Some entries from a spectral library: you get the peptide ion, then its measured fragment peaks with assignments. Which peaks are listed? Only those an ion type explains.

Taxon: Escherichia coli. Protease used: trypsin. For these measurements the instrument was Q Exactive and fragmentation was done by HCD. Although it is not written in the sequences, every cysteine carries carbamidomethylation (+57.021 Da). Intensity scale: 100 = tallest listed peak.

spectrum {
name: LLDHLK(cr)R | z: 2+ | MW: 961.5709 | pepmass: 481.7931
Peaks
110.072 58 Imm-H
112.088 5 Imm-R-17
158.093 7 y1-17
175.119 41 y1
199.181 74 a2
201.124 2 LD-28 internal
223.156 5 HL-28 internal
225.099 10 DH-28 internal
227.176 14 b2
229.119 4 LD internal
251.151 6 HL internal
253.093 21 DH internal
310.214 8 LK(cr) internal
311.195 65 y4^2
342.204 2 b3
354.214 6 y2-17
359.704 17 y5-18^2
360.199 6 y5-17^2
366.177 14 LDH internal
368.709 44 y5^2
371.240 28 y2
416.246 17 y6-18^2
425.251 44 y6^2
451.268 6 a4
467.299 2 y3-17
479.264 10 b4
484.325 58 y3
562.301 5 DHLK(cr) internal
604.357 2 y4-17
621.384 75 y4
719.389 9 y5-17
736.411 100 y5
849.493 23 y6
}
ID confidence: very strong